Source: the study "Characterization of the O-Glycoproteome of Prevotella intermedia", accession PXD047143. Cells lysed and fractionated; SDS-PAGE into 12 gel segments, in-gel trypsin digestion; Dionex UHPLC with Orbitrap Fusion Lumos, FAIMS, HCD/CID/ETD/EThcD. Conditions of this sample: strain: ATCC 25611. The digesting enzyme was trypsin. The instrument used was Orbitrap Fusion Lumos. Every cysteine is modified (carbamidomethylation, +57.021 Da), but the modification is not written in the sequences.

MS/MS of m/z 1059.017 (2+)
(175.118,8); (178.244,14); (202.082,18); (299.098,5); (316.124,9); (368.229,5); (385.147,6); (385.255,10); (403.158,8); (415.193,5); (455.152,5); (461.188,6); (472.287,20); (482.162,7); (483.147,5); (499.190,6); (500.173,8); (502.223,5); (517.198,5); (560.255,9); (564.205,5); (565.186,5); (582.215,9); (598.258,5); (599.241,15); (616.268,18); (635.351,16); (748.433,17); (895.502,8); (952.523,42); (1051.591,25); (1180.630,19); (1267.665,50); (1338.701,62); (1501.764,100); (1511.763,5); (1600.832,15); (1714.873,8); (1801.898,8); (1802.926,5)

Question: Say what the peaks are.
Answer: 175.118 y1 | 202.082 b2 | 299.098 b3-NH3 | 316.124 b3 | 368.229 y3-NH3 | 385.147 b4-H2O | 385.255 y3 | 403.158 b4 | 415.193 internal NSNV | 472.287 y4 | 499.190 b5-H2O | 500.173 b5-NH3 | 517.198 b5 | 598.258 b6-H2O | 599.241 b6-NH3 | 616.268 b6 | 635.351 y5 | 748.433 y6 | 895.502 y7 | 952.523 y8 | 1051.591 y9 | 1180.630 y10 | 1267.665 y11 | 1338.701 y12 | 1501.764 y13 | 1600.832 y14 | 1714.873 y15 | 1801.898 y16

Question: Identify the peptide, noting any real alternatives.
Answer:
- NSNSNVYASEVGFLYSPLR	99%

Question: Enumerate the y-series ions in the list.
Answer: y1, y3, y4, y5, y6, y7, y8, y9, y10, y11, y12, y13, y14, y15 and y16.

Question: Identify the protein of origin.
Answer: TonB-dependent receptor (CUC04_01990, A0A2G9IFD4), residues 64 to 82; the same sequence is also encoded elsewhere (other genes: 13).

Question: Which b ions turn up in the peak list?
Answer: b2, b3, b4, b5 and b6.